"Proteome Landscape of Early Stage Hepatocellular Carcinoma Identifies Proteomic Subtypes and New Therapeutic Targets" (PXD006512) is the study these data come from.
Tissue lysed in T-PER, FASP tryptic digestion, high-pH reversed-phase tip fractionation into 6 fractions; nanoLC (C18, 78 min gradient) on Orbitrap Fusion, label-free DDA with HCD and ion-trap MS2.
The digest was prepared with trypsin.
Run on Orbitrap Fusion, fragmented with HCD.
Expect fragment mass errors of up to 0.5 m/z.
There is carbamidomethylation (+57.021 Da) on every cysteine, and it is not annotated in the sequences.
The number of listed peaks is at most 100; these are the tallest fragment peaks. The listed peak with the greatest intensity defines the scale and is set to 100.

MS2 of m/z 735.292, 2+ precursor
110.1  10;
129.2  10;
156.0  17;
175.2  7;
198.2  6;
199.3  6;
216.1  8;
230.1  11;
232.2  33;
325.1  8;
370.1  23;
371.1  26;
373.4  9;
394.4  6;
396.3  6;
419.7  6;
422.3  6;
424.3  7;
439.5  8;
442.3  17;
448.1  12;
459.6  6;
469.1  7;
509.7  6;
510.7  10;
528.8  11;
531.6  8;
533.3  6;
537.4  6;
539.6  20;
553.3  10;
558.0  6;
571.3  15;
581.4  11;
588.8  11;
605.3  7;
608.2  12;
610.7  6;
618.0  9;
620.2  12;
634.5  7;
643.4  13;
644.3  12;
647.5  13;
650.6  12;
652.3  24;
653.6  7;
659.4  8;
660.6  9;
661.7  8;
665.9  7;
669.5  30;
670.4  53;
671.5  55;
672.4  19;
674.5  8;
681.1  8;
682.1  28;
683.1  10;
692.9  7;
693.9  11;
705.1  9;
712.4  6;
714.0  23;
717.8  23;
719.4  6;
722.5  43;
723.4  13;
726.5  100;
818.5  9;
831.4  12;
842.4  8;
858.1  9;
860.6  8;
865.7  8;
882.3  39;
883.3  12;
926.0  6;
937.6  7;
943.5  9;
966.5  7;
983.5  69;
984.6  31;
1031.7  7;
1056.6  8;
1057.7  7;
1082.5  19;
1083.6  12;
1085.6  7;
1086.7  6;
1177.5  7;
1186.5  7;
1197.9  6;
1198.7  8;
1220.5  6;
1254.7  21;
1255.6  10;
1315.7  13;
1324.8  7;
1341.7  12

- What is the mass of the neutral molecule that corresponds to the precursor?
  1468.569 Da, where the mass equals 2 times (m/z − 1.00728).

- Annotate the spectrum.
  prec-H2O++ 726.5, y(8) 983.5, y(12)++ 671.5, y(6) 722.5, y(7) 882.3, y(2) 232.2, y(8) isotope 984.6, b(4)-NH3 371.1, y(11) 1254.7, y(9) 1082.5, b(6)-NH3 571.3, y(6) isotope 723.4, y(5) 608.2, y(7) isotope 883.3, y(9) isotope 1083.6, y(12) 1341.7, y(11) isotope 1255.6, b(2) 216.1, y(1) 175.2, y(8)-NH3 966.5, b(2)-H2O 198.2, b(11)-H2O 1220.5

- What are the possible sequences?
    QSGDVTCNCTDGR (prob. 0.99)

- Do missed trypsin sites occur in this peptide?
  There are none.